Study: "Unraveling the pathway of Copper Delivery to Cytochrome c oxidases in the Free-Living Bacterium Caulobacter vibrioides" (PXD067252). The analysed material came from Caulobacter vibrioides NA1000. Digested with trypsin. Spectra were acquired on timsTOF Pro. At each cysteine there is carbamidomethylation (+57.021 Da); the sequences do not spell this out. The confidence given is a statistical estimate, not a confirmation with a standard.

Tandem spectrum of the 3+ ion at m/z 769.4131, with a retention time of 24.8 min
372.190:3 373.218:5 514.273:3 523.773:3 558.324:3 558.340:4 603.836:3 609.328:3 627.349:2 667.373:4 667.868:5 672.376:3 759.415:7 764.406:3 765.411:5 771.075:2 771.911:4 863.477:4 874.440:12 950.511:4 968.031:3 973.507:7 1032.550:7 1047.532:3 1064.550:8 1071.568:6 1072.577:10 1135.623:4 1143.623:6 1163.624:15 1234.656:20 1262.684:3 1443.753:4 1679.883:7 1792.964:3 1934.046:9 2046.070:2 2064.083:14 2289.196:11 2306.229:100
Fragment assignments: 373.218 y3, 558.340 y5, 672.376 y6, 759.415 y7, 874.440 y8, 973.507 y9, 1072.577 y10, 1143.623 y11, 1443.753 y14, 771.911 y15(2+), 1679.883 y16, 1792.964 y17, 968.031 y19(2+), 2064.083 y20, 1032.550 y20(2+), 372.190 b3, 627.349 b6, 764.406 b7, 863.477 b8, 950.511 b9, 1064.550 b10, 1163.624 b11, 1234.656 b12, 667.373 b13(2+), 1934.046 b19, 2046.070 y20-H2O, 609.328 b6-H2O, 1047.532 b10-NH3, 523.773 b10-H2O(2+), 765.411 b15-H2O(2+), 1135.623 a11, 2306.229 parent
Candidate: NKEAALHVSNVAVVDSNGKPTR
Match confidence: 99%
Modifications: none; Molecular formula: C97H164N32O33; Monoisotopic mass: 2305.2139 Da; Precursor error: +1.6 ppm; Explained intensity: 89%; Bonds covered: 16 of 21; Protein: Large ribosomal subunit protein uL24 (rplX, B8H4E5); Neutral mass: 2305.217 Da; Order not fixed by the main ion series: N1-K2, G18-K19, P20-R22